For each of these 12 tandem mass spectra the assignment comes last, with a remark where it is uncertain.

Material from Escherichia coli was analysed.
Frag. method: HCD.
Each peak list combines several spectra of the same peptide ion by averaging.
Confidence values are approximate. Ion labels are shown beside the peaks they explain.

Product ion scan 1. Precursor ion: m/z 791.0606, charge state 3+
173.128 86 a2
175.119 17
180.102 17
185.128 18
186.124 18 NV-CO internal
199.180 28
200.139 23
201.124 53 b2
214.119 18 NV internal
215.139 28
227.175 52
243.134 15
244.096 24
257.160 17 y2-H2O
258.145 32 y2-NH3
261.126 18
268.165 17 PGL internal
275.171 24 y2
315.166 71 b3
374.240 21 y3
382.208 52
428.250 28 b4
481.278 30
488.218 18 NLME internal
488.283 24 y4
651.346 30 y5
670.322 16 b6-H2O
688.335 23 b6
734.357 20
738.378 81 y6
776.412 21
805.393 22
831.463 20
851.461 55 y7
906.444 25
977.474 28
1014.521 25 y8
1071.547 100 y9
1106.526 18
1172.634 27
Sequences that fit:
  SINLMEMPGLN[Deamidated]VGYLSYNVQK	99%

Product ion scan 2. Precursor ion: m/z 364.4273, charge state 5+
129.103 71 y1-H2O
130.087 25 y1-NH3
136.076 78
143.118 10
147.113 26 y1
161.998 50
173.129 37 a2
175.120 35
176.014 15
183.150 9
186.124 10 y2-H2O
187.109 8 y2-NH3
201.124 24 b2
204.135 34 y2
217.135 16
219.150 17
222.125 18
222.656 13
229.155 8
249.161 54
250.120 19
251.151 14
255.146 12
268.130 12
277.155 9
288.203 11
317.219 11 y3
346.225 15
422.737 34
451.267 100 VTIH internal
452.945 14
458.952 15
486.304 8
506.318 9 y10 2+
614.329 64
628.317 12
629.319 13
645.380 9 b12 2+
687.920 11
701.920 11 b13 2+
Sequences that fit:
  SIRVTIHTARPGIVIGK	90%

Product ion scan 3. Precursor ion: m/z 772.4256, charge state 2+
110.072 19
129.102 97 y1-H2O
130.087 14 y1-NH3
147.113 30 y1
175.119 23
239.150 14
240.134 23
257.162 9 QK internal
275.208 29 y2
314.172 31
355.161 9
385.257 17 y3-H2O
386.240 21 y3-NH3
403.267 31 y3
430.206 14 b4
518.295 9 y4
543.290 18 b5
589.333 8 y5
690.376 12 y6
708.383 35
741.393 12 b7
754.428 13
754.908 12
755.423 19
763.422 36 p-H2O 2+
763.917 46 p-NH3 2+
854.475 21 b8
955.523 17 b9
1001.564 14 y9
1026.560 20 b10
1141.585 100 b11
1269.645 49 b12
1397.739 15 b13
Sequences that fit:
  SGERLPTLTADQKK	99%

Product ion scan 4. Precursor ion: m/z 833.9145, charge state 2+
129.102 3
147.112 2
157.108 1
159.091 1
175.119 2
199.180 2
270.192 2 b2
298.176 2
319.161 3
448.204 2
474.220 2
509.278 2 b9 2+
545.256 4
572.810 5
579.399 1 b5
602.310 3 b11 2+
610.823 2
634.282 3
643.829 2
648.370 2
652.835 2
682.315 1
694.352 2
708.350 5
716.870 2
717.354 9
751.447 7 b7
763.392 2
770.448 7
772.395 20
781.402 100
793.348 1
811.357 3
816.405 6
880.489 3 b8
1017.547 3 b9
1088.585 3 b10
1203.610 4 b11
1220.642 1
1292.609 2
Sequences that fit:
  RIPIVGDEHADMEKG	90%

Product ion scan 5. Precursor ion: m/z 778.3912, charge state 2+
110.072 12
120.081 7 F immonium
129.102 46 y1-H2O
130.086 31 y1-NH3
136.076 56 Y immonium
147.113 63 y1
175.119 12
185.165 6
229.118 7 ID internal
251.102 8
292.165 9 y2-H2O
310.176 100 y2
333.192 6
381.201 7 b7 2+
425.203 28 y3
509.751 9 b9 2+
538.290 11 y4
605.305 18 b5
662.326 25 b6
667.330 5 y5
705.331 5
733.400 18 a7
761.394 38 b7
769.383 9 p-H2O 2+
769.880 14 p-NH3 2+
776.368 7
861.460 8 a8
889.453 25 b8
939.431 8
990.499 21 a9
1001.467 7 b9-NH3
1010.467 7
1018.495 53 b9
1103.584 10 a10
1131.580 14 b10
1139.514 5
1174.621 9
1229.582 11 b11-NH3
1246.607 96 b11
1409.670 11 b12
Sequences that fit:
  RFTAEGVQEIDYK	99%

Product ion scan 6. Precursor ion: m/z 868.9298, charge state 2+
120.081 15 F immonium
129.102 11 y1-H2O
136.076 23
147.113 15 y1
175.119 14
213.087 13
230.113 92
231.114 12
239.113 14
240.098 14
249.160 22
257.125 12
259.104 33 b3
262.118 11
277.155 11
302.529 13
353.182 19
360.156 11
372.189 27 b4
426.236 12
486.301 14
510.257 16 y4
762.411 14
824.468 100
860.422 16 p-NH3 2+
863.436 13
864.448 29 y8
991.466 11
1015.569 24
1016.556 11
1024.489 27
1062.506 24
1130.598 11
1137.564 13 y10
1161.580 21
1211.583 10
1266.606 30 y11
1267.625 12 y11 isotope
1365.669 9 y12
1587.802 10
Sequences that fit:
  SGNLVEIC[Carbamidomethyl]PTGVFTDK	99%

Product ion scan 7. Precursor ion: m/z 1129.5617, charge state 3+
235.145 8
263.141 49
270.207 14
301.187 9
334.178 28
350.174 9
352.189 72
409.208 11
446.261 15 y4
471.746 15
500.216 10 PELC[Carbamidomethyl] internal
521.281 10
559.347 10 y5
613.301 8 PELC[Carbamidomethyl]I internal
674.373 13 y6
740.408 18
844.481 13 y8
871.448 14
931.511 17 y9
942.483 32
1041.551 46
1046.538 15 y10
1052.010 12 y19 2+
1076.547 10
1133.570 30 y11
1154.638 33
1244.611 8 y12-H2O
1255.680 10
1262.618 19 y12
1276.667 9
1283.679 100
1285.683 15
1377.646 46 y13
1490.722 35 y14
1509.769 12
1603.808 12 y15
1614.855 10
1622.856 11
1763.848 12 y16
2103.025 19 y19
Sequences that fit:
  RN[Deamidated]DILQMAVLEPELC[Carbamidomethyl]ILDESDSGLDIDALK	85%
  another sequence or form	15%

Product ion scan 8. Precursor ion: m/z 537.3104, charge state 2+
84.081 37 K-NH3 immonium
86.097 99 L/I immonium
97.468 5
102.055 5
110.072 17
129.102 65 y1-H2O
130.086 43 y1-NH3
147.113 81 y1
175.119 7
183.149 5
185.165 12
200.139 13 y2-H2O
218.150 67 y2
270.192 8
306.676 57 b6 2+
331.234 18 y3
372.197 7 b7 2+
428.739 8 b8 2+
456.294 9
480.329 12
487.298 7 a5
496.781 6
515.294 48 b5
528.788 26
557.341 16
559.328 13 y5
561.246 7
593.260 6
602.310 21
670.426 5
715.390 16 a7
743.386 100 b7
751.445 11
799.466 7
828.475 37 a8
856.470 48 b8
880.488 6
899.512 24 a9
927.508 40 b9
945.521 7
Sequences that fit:
  RGSTLPMLAK	99%

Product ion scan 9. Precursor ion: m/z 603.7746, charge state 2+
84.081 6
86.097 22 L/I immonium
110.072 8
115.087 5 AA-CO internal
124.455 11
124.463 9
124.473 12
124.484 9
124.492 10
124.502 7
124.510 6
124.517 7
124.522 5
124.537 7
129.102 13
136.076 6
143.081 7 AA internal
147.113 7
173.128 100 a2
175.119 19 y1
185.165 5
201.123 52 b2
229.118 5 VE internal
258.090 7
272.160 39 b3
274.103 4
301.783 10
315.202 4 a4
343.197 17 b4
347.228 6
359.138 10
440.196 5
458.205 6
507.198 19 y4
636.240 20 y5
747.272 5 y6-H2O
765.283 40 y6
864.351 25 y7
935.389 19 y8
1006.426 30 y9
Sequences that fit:
  SIAAVEEGC[Carbamidomethyl]DR	99%

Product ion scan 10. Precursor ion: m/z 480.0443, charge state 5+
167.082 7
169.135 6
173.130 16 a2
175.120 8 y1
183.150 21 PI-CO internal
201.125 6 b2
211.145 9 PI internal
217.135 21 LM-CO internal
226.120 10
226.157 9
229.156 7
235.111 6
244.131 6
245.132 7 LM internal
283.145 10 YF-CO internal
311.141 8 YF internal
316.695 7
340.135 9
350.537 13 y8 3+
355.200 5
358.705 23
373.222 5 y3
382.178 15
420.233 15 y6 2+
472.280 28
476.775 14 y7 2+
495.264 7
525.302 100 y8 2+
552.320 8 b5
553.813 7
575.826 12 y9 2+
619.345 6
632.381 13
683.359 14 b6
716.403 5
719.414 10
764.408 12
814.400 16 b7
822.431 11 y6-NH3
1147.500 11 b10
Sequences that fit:
  SLTHLMMMSDVTPIYFRPTR	99%

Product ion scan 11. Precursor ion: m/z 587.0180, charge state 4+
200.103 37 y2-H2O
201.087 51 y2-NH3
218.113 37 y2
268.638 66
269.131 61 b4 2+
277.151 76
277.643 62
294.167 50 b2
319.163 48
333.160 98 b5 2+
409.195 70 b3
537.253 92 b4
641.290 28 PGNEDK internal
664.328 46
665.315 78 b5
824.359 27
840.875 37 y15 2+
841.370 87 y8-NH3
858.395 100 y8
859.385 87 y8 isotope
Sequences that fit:
  RHN[Deamidated]QQPTETEHQPGNEDKQA	90%

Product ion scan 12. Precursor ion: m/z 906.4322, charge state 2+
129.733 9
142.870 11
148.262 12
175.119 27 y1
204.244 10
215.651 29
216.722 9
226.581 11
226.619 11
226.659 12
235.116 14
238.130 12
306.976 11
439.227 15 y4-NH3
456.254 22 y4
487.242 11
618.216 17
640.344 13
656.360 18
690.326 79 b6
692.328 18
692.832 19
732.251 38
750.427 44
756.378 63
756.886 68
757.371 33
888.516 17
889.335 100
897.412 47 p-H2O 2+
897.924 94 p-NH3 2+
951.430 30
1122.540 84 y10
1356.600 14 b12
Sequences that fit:
  RFAEADAHYHSAPPSR	60%
  another sequence or form	40%